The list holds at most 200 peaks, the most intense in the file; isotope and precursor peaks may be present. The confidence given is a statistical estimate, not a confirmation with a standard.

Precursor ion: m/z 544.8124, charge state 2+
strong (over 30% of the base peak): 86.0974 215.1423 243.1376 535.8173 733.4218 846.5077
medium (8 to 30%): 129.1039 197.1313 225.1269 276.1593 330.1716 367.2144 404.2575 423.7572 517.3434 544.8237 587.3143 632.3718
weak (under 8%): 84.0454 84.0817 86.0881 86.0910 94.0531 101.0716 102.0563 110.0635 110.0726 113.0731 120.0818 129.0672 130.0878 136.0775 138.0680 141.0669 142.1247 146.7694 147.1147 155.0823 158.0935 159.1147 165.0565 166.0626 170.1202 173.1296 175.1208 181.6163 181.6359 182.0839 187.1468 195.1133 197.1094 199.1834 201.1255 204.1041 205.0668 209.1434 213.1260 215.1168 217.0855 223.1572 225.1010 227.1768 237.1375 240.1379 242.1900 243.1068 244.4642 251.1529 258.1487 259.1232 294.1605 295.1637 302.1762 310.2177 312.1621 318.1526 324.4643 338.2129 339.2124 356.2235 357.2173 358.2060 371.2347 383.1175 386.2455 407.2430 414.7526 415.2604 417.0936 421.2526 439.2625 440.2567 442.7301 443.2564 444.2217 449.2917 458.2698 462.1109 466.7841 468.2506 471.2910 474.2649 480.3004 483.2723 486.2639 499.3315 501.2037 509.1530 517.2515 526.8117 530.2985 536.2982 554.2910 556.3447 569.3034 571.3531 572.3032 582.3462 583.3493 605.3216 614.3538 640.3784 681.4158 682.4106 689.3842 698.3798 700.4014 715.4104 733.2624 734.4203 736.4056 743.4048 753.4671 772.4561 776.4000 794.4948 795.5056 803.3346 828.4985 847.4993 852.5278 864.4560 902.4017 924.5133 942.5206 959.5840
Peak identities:
y6: 733.42
a2: 215.14
immonium L/I: 86.10
y7: 846.51
parent-H2O++: 535.82
b2: 243.14
y4: 517.34
y5: 632.37
y1-H2O: 129.10
y7++: 423.76
y3: 404.26
parent++: 544.82
b2-H2O: 225.13
y6++: 367.21
internal ITD: 330.17
y2: 276.16
immonium K-NH3: 84.08
y1: 147.11
b3-H2O: 338.21
y6-H2O: 715.41
y2-H2O: 258.15
internal LK: 242.19
b4-H2O: 439.26
internal LI-CO: 199.18
y1-NH3: 130.09
internal LITD: 443.26
y8++: 480.30
internal TDLK: 458.27
a1: 102.06
immonium E-H2O: 84.05
y7-H2O++: 414.75
b3: 356.22
internal DLKE: 486.26
internal TD: 217.09
internal ITD-H2O: 312.16
internal LKE: 371.23
y3-H2O: 386.25
y7-H2O: 828.50
b8-H2O: 924.51
b5-H2O: 554.29
y6 M+1: 734.42
y8: 959.58
y4-H2O: 499.33
internal DLK: 357.22
internal LI: 227.18
b5: 572.30
b7++: 407.24
y8-H2O++: 471.29
y6-H2O++: 358.21
Best match: ELITDLKEK (99%)
Calculated mass: 1087.6125 Da | Mass error: -2.1 ppm | Intensity explained: 75% | Backbone bonds with an ion: 8 of 8 | Measured neutral mass: 1087.610 Da | Residues whose order the peaks leave open: none

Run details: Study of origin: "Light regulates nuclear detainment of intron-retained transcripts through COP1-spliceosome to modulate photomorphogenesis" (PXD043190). Organism of origin: Arabidopsis thaliana. Recorded for this sample: genotype: DCS2 overexpression (YFP tag); treatment: immunoprecipitation bait DCS2 (YFP tag). Proteins were cut into peptides with trypsin. Mass spectrometer Orbitrap Fusion, fragmentation HCD.